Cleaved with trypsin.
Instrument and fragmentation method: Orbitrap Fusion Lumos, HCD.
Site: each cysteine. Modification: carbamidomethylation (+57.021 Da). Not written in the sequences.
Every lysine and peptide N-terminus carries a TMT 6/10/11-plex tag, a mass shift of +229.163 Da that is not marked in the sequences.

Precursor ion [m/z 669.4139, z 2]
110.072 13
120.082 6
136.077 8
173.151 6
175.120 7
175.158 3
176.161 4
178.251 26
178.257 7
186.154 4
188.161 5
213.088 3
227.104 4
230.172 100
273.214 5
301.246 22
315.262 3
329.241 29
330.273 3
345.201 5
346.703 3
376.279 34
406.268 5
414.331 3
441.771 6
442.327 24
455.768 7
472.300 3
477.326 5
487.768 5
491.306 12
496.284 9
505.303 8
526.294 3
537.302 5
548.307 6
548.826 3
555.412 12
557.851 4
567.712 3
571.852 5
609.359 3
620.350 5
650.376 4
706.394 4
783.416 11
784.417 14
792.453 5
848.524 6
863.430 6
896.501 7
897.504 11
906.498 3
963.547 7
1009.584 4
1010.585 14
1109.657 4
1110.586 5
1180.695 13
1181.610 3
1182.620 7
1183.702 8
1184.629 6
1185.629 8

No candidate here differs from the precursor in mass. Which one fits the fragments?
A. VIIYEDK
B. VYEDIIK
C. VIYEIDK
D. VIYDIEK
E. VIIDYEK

Answer A: VIIYEDK. Matched fragment ions of the b and y series: 9 for A, 3 for B, 6 for C, 5 for D and 7 for E.

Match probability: 0.99
Assignments: 230.172 (whole tag) | 376.279 (y1) | 329.241 (b1) | 442.327 (b2) | 301.246 (a1) | 491.306 (y2) | 555.412 (b3) | 783.416 (y4) | 136.077 (Imm-Y) | 896.501 (y5) | 620.350 (y3) | 1009.584 (y6) | 414.331 (a2)